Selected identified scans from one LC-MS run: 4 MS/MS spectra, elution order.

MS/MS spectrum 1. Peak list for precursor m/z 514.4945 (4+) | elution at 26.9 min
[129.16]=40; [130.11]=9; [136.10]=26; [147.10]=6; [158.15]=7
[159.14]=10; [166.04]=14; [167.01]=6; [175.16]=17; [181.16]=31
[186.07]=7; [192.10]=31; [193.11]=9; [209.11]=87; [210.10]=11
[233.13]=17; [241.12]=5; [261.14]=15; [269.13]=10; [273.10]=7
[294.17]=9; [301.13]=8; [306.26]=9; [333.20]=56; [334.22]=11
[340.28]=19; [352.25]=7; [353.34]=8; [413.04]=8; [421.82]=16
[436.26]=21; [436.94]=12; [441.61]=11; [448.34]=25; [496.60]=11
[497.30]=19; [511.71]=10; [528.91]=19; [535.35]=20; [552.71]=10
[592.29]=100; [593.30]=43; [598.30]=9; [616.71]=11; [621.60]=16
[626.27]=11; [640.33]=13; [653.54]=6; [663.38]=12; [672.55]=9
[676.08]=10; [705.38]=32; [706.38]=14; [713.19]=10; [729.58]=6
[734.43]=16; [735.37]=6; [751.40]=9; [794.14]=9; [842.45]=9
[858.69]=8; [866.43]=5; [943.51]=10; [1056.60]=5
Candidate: AHMEEDTGKLTHLGSDTGR
Conf.: 99%
Backbone bonds with an ion: 16 of 18; Protein: Aspartyl/glutamyl-tRNA(Asn/Gln) amidotransferase subunit B (gatB, A0QUX1)
Ions assigned:
[129.16]=40 "unassigned"; [130.11]=9 "unassigned"; [136.10]=26 "unassigned"; [147.10]=6 "unassigned"; [158.15]=7 "y1-NH3+"
[159.14]=10 "unassigned"; [166.04]=14 "unassigned"; [167.01]=6 "unassigned"; [175.16]=17 "y1+"; [181.16]=31 "a2+"
[186.07]=7 "unassigned"; [192.10]=31 "unassigned"; [193.11]=9 "unassigned"; [209.11]=87 "b2+"; [210.10]=11 "unassigned"
[233.13]=17 "unassigned"; [241.12]=5 "unassigned"; [261.14]=15 "unassigned"; [269.13]=10 "unassigned"; [273.10]=7 "unassigned"
[294.17]=9 "unassigned"; [301.13]=8 "unassigned"; [306.26]=9 "unassigned"; [333.20]=56 "y3+"; [334.22]=11 "unassigned"
[340.28]=19 "b3+"; [352.25]=7 "unassigned"; [353.34]=8 "unassigned"; [413.04]=8 "unassigned"; [421.82]=16 "y8++"
[436.26]=21 "b8++"; [436.94]=12 "unassigned"; [441.61]=11 "unassigned"; [448.34]=25 "y4+"; [496.60]=11 "unassigned"
[497.30]=19 "unassigned"; [511.71]=10 "unassigned"; [528.91]=19 "y10++"; [535.35]=20 "y5+"; [552.71]=10 "unassigned"
[592.29]=100 "y6+"; [593.30]=43 "y6+ isotope"; [598.30]=9 "b5+"; [616.71]=11 "unassigned"; [621.60]=16 "y12++"
[626.27]=11 "unassigned"; [640.33]=13 "unassigned"; [653.54]=6 "unassigned"; [663.38]=12 "unassigned"; [672.55]=9 "unassigned"
[676.08]=10 "b12++"; [705.38]=32 "y7+"; [706.38]=14 "y7+ isotope"; [713.19]=10 "b6+"; [729.58]=6 "y14++"
[734.43]=16 "unassigned"; [735.37]=6 "unassigned"; [751.40]=9 "unassigned"; [794.14]=9 "y15++"; [842.45]=9 "y8+"
[858.69]=8 "y16++"; [866.43]=5 "unassigned"; [943.51]=10 "y9+"; [1056.60]=5 "y10+"

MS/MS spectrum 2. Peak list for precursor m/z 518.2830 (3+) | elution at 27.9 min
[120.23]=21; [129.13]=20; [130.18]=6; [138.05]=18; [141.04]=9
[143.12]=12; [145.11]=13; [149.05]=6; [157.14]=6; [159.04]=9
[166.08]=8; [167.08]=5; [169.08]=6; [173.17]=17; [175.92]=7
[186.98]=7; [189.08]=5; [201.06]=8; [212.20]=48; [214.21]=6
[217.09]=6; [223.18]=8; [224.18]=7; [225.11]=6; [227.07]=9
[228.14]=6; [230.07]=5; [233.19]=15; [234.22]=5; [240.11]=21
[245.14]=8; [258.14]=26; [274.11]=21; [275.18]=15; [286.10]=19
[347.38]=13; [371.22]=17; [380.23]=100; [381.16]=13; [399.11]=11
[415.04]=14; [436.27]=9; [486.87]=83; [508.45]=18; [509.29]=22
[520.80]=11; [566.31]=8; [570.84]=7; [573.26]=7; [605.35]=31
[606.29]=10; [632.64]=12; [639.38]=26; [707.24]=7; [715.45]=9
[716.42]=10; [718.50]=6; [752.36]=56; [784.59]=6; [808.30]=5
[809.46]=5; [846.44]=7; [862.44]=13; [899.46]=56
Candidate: AAEQLGHQLPHPVR
Conf.: 90%
Backbone bonds with an ion: 8 of 13
Ions assigned:
[120.23]=21 "unassigned"; [129.13]=20 "unassigned"; [130.18]=6 "unassigned"; [138.05]=18 "unassigned"; [141.04]=9 "unassigned"
[143.12]=12 "b2+"; [145.11]=13 "unassigned"; [149.05]=6 "unassigned"; [157.14]=6 "y1-H2O+"; [159.04]=9 "unassigned"
[166.08]=8 "unassigned"; [167.08]=5 "unassigned"; [169.08]=6 "unassigned"; [173.17]=17 "unassigned"; [175.92]=7 "unassigned"
[186.98]=7 "unassigned"; [189.08]=5 "unassigned"; [201.06]=8 "unassigned"; [212.20]=48 "unassigned"; [214.21]=6 "unassigned"
[217.09]=6 "unassigned"; [223.18]=8 "unassigned"; [224.18]=7 "unassigned"; [225.11]=6 "unassigned"; [227.07]=9 "unassigned"
[228.14]=6 "unassigned"; [230.07]=5 "unassigned"; [233.19]=15 "unassigned"; [234.22]=5 "unassigned"; [240.11]=21 "unassigned"
[245.14]=8 "unassigned"; [258.14]=26 "unassigned"; [274.11]=21 "y2+"; [275.18]=15 "unassigned"; [286.10]=19 "unassigned"
[347.38]=13 "unassigned"; [371.22]=17 "y3+"; [380.23]=100 "unassigned"; [381.16]=13 "unassigned"; [399.11]=11 "unassigned"
[415.04]=14 "unassigned"; [436.27]=9 "unassigned"; [486.87]=83 "unassigned"; [508.45]=18 "y4+"; [509.29]=22 "unassigned"
[520.80]=11 "y9++"; [566.31]=8 "unassigned"; [570.84]=7 "unassigned"; [573.26]=7 "unassigned"; [605.35]=31 "y5+"
[606.29]=10 "y5+ isotope"; [632.64]=12 "unassigned"; [639.38]=26 "unassigned"; [707.24]=7 "b7+"; [715.45]=9 "unassigned"
[716.42]=10 "unassigned"; [718.50]=6 "y6+"; [752.36]=56 "unassigned"; [784.59]=6 "unassigned"; [808.30]=5 "unassigned"
[809.46]=5 "unassigned"; [846.44]=7 "y7+"; [862.44]=13 "unassigned"; [899.46]=56 "unassigned"

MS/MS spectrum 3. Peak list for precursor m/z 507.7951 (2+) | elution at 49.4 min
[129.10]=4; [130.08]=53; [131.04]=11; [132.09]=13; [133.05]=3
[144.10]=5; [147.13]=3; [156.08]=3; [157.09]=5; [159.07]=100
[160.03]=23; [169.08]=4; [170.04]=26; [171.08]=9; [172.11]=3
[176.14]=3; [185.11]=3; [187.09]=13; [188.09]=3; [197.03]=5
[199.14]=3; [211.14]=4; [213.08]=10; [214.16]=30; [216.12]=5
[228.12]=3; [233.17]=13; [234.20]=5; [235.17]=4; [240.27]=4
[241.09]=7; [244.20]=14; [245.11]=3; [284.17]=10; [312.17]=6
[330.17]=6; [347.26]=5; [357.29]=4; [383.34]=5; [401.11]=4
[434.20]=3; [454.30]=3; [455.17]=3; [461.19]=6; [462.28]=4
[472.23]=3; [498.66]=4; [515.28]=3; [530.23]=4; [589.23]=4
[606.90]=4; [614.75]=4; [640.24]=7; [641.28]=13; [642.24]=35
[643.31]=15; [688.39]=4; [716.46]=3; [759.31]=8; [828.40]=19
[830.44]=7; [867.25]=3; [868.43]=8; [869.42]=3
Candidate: SVDVVSALPK
Conf.: 99%
Backbone bonds with an ion: 5 of 9; Protein: AMP-dependent synthetase and ligase (MSMEI_5255, I7FS83)
Ions assigned:
[129.10]=4 "y1-H2O+"; [130.08]=53 "y1-NH3+"; [131.04]=11 "unassigned"; [132.09]=13 "unassigned"; [133.05]=3 "unassigned"
[144.10]=5 "unassigned"; [147.13]=3 "y1+"; [156.08]=3 "unassigned"; [157.09]=5 "unassigned"; [159.07]=100 "a2+"
[160.03]=23 "unassigned"; [169.08]=4 "b2-H2O+"; [170.04]=26 "unassigned"; [171.08]=9 "unassigned"; [172.11]=3 "unassigned"
[176.14]=3 "unassigned"; [185.11]=3 "unassigned"; [187.09]=13 "b2+"; [188.09]=3 "unassigned"; [197.03]=5 "unassigned"
[199.14]=3 "unassigned"; [211.14]=4 "unassigned"; [213.08]=10 "unassigned"; [214.16]=30 "unassigned"; [216.12]=5 "unassigned"
[228.12]=3 "unassigned"; [233.17]=13 "unassigned"; [234.20]=5 "unassigned"; [235.17]=4 "unassigned"; [240.27]=4 "unassigned"
[241.09]=7 "unassigned"; [244.20]=14 "y2+"; [245.11]=3 "unassigned"; [284.17]=10 "b3-H2O+"; [312.17]=6 "unassigned"
[330.17]=6 "unassigned"; [347.26]=5 "unassigned"; [357.29]=4 "unassigned"; [383.34]=5 "unassigned"; [401.11]=4 "b4+"
[434.20]=3 "unassigned"; [454.30]=3 "unassigned"; [455.17]=3 "unassigned"; [461.19]=6 "unassigned"; [462.28]=4 "unassigned"
[472.23]=3 "unassigned"; [498.66]=4 "unassigned"; [515.28]=3 "y5+"; [530.23]=4 "unassigned"; [589.23]=4 "unassigned"
[606.90]=4 "unassigned"; [614.75]=4 "unassigned"; [640.24]=7 "b7-H2O+"; [641.28]=13 "unassigned"; [642.24]=35 "unassigned"
[643.31]=15 "unassigned"; [688.39]=4 "unassigned"; [716.46]=3 "unassigned"; [759.31]=8 "unassigned"; [828.40]=19 "y8+"
[830.44]=7 "unassigned"; [867.25]=3 "unassigned"; [868.43]=8 "b9+"; [869.42]=3 "b9+ isotope"

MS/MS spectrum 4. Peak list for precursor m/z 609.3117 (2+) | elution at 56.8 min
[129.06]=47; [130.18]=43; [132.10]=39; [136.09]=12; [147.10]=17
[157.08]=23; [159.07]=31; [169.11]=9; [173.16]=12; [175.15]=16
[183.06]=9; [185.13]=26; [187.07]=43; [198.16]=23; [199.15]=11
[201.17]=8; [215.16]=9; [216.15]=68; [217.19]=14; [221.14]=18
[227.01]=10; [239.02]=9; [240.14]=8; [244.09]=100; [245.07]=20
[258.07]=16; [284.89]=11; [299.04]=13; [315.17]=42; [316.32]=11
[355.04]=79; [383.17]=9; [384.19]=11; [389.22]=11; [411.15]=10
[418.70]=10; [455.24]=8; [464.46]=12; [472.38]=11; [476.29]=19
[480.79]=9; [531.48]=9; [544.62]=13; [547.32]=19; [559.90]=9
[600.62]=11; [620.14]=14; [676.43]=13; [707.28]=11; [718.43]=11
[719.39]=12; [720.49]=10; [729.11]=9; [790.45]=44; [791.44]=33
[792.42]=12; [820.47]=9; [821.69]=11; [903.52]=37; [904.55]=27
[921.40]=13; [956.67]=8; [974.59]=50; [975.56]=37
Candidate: GWALNEASLEK
Conf.: 99%
Backbone bonds with an ion: 8 of 10; Protein: NAD kinase (ppnK, I7FN33)
Ions assigned:
[129.06]=47 "y1-H2O+"; [130.18]=43 "unassigned"; [132.10]=39 "unassigned"; [136.09]=12 "unassigned"; [147.10]=17 "y1+"
[157.08]=23 "unassigned"; [159.07]=31 "imm W"; [169.11]=9 "unassigned"; [173.16]=12 "unassigned"; [175.15]=16 "unassigned"
[183.06]=9 "unassigned"; [185.13]=26 "unassigned"; [187.07]=43 "unassigned"; [198.16]=23 "unassigned"; [199.15]=11 "unassigned"
[201.17]=8 "unassigned"; [215.16]=9 "unassigned"; [216.15]=68 "a2+"; [217.19]=14 "unassigned"; [221.14]=18 "unassigned"
[227.01]=10 "unassigned"; [239.02]=9 "unassigned"; [240.14]=8 "unassigned"; [244.09]=100 "b2+"; [245.07]=20 "unassigned"
[258.07]=16 "unassigned"; [284.89]=11 "unassigned"; [299.04]=13 "unassigned"; [315.17]=42 "b3+"; [316.32]=11 "unassigned"
[355.04]=79 "unassigned"; [383.17]=9 "unassigned"; [384.19]=11 "unassigned"; [389.22]=11 "y3+"; [411.15]=10 "unassigned"
[418.70]=10 "unassigned"; [455.24]=8 "unassigned"; [464.46]=12 "unassigned"; [472.38]=11 "unassigned"; [476.29]=19 "y4+"
[480.79]=9 "unassigned"; [531.48]=9 "unassigned"; [544.62]=13 "unassigned"; [547.32]=19 "y5+"; [559.90]=9 "unassigned"
[600.62]=11 "p-H2O++"; [620.14]=14 "unassigned"; [676.43]=13 "y6+"; [707.28]=11 "unassigned"; [718.43]=11 "unassigned"
[719.39]=12 "unassigned"; [720.49]=10 "unassigned"; [729.11]=9 "unassigned"; [790.45]=44 "y7+"; [791.44]=33 "unassigned"
[792.42]=12 "unassigned"; [820.47]=9 "unassigned"; [821.69]=11 "unassigned"; [903.52]=37 "y8+"; [904.55]=27 "y8+ isotope"
[921.40]=13 "unassigned"; [956.67]=8 "unassigned"; [974.59]=50 "y9+"; [975.56]=37 "y9+ isotope"

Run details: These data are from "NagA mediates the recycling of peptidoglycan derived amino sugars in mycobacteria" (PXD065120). The biological source of the sample is Mycolicibacterium smegmatis. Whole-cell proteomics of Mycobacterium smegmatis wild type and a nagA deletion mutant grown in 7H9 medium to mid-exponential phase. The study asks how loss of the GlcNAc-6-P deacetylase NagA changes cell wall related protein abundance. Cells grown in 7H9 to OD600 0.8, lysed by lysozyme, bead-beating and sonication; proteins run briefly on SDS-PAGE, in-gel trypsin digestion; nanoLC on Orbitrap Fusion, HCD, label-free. The digesting enzyme was trypsin. These spectra were measured on Orbitrap Fusion. MS2 resolution: low (0.5 m/z tolerance).